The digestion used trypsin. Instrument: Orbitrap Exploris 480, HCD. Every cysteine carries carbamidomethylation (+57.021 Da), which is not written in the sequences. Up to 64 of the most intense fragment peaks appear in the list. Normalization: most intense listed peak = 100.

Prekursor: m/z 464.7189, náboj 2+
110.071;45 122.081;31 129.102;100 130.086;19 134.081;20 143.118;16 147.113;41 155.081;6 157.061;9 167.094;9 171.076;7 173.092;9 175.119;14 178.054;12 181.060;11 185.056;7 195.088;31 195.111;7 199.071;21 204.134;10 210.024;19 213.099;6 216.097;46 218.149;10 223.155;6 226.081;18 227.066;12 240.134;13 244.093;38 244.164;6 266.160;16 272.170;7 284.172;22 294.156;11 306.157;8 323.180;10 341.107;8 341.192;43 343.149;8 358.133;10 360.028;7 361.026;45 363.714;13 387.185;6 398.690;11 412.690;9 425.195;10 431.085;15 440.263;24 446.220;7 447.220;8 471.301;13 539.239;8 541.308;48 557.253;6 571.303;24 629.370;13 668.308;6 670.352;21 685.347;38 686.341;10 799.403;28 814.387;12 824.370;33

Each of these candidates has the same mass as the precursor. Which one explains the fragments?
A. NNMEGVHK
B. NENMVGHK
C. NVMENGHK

NENMVGHK, choice B.

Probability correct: 99%
Ions assigned: 147.113 (y1), 284.172 (y2), 341.192 (y3), 440.263 (y4), 571.303 (y5), 685.347 (y6), 814.387 (y7), 244.093 (b2), 358.133 (b3), 129.102 (y1-H2O), 130.086 (y1-NH3), 266.160 (y2-H2O), 323.180 (y3-H2O), 398.690 (y7-H2O^2+), 226.081 (b2-H2O), 227.066 (b2-NH3), 341.107 (b3-NH3), 216.097 (a2), 294.156 (internal-VGH), 425.195 (internal-MVGH), 110.071 (Imm-H)